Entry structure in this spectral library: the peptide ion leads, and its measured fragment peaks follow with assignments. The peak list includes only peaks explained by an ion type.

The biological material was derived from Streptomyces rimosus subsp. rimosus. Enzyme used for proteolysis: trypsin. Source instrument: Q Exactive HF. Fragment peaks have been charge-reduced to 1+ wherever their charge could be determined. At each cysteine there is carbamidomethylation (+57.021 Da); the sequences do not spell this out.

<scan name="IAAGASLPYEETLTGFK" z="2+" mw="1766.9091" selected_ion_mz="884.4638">
<mz_values>129.103 136.076 147.113 157.134 185.129 200.103 201.124 211.145 233.129 261.125 271.141 313.188 453.248 471.260 565.337 666.385 795.431 1184.587 1297.665 1384.705</mz_values>
<intensity_values>75 89 56 77 159 66 82 66 63 49 123 77 106 63 58 74 73 999 60 98</intensity_values>
<ann>"y1-H2O" "imm(Y)" "y1" "a2" "b2" "AAG internal" "SL internal" "LP internal" "PY-CO internal" "PY internal" "AAGA internal" "b4" "b6-H2O" "b6" "y5" "y6" "y7" "y10" "y11" "y12"</ann>
</scan>
Probability correct: 99%

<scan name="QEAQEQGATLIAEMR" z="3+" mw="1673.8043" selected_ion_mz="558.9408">
<mz_values>175.119 306.160 314.171 329.147 506.241 619.325 732.413 833.459</mz_values>
<intensity_values>710 464 390 188 876 999 289 398</intensity_values>
<ann>"y1" "y2" "IAE internal" "b3" "y4" "y5" "y6" "y7"</ann>
</scan>
Probability correct: 99%

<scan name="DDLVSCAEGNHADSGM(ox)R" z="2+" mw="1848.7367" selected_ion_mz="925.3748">
<mz_values>175.119 187.108 231.062 316.151 344.146 402.211 443.216 466.209 517.241 530.248 581.238 588.276 652.272 660.760 695.765 725.334 753.807 789.327 810.355 896.399 960.394 1025.442 1089.444 1160.472 1256.513 1320.519 1343.545 1384.551 1407.541 1442.621 1555.701</mz_values>
<intensity_values>119 51 210 208 999 223 245 268 66 77 140 119 121 74 53 141 82 168 63 283 233 178 149 160 188 125 405 84 569 163 85</intensity_values>
<ann>"y1" "VS internal" "b2" "a3" "b3" "y4-CH4SO" "b4" "y4" "y5-CH4SO" "b5" "y5" "y6-CH4SO" "y6" "y12 2+" "y13-NH3 2+" "y7-CH4SO" "y14 2+" "y7" "y15 2+" "y9-CH4SO" "y9" "y10-CH4SO" "y10" "y11" "y12-CH4SO" "y12" "y13-CH4SO" "b13" "y13" "y14-CH4SO" "y15-CH4SO"</ann>
</scan>
Probability correct: 99%